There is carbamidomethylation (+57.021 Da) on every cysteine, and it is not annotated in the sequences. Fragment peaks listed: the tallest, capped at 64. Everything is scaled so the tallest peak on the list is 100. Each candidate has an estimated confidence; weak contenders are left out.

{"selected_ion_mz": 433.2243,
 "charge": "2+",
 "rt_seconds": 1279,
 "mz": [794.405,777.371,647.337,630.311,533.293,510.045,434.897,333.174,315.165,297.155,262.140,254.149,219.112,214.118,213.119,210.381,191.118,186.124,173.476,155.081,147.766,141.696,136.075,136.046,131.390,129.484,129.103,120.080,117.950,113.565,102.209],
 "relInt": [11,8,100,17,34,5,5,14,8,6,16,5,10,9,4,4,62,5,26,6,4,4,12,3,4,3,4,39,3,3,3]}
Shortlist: {"AFNVTADK": "near certain, 99%"}
Modifications: none
Formula: C38H60N10O13
Share of listed intensity explained: 77%
Cleavages seen: 5 of 7
Protein match: Serine hydroxymethyltransferase (shm1, B6JYU6)
Protein positions: 90-97
Measured neutral mass: 864.434 Da
Order not shown by the fragments: V4-T5, D7-K8
Peak annotations: 120.080 [Imm-F] | 129.103 [y1-H2O] | 186.124 [int NV-CO] | 191.118 [a2] | 214.118 [int NV] | 219.112 [b2] | 262.140 [y2] | 315.165 [y3-H2O] | 333.174 [y3] | 533.293 [y5] | 630.311 [y6-NH3] | 647.337 [y6] | 777.371 [y7-NH3] | 794.405 [y7]

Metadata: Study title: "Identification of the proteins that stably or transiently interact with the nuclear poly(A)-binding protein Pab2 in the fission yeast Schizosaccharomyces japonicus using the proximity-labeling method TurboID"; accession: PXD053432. Sampled organism(s): Schizosaccharomyces japonicus. Recorded for this sample: material: vegetative cells; genotype: parental strain (untagged); treatment: no bait (parental control); extract: streptavidin enrichment of biotinylated proteins. Protease: trypsin. How were the spectra acquired? On Orbitrap Fusion, using HCD.